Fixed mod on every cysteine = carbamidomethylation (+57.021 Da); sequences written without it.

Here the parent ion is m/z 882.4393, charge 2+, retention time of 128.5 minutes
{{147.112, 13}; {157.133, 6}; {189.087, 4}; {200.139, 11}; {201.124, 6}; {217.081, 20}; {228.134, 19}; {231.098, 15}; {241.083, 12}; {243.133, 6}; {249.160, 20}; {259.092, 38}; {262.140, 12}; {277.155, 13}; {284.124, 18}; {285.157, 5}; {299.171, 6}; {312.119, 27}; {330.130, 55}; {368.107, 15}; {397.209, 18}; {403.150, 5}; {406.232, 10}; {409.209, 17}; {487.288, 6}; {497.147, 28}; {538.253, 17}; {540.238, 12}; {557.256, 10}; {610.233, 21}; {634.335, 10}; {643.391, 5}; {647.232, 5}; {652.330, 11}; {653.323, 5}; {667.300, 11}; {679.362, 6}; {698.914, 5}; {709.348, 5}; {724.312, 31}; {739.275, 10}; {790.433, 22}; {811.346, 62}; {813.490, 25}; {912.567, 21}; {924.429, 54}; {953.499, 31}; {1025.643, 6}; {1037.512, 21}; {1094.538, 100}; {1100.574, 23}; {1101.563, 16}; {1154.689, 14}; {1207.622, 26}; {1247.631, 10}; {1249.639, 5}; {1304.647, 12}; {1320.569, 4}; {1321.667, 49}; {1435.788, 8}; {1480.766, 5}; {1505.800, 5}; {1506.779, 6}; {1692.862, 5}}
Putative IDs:
1. EEAINLGLLSGEEFDK (confidence 99%)
Molecular formula: C77H122N18O29
Precursor error: +0.9 ppm
Matched intensity: 61%
Cleavages seen: 14 of 15
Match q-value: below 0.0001
Protein match: Fumarate hydratase class II (fumC, A0A1Z3NA03)
Protein positions: 438-453
Taxon: Bdellovibrio bacteriovorus
Neutral mass: 1762.864 Da
Order not shown by the fragments: none
Identified fragments:
1094.538 y10+
811.346 y7+
330.130 b3+
924.429 y8+
1321.667 y12+
259.092 b2+
724.312 y6+
312.119 b3-H2O+
1207.622 y11+
1037.512 y9+
228.134 internal IN
409.209 y3+
538.253 y4+
231.098 a2+
147.112 y1+
262.140 y2+
241.083 b2-H2O+
540.238 b5-NH3+
1304.647 y12-NH3+
652.330 b6-H2O+
667.300 y5+
200.139 internal IN-CO
557.256 b5+
299.171 internal AIN
201.124 internal LS
285.157 internal NLG
1505.800 y14+
653.323 b6-NH3+
709.348 b7-H2O+

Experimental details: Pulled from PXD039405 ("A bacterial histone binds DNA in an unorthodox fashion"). Conditions of this sample: organism: Bdellovibrio bacteriovorus; material: cells; extract: whole cell extract; method: Q Exactive, HCD, 120 min gradient. Enzymatic digestion was performed using trypsin. Fragmentation by HCD.